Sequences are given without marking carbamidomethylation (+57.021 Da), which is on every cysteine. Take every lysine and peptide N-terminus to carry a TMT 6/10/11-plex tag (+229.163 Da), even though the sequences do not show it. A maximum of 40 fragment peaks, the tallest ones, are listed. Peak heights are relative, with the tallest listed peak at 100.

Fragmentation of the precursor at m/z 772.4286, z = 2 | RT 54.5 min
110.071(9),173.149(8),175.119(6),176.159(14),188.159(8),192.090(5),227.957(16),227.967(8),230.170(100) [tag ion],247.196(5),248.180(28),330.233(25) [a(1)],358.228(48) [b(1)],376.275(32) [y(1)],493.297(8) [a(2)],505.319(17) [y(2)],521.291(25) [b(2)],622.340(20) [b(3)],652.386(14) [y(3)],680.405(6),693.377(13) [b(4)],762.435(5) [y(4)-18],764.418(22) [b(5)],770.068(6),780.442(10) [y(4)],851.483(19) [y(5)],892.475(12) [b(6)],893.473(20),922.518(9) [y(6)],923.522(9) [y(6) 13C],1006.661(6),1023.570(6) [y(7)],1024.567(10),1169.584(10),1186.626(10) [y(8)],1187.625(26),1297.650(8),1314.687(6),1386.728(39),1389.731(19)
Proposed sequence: QYTAAQFEK, very high
Modifications: only the fixed ones
Monoisotopic mass: 1542.8448 Da
Precursor mass error: -1.4 ppm
Share of listed intensity explained: 61%
Bonds covered: 8 of 8
Precursor neutral mass: 1542.843 Da
Residues whose order the peaks leave open: none

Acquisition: Organism: Drosophila melanogaster. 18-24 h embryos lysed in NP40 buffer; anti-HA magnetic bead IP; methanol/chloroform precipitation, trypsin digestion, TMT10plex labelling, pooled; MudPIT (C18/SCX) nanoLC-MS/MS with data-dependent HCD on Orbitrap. Experimental condition: material: embryos; time: 18-24 h after egg laying; extract: anti-HA immunoprecipitation; mixed conditions: BRWD3-HA IP and Oregon-R control IP, 3 replicates each. Protein digestion was performed with trypsin. These are HCD spectra acquired on Orbitrap Fusion.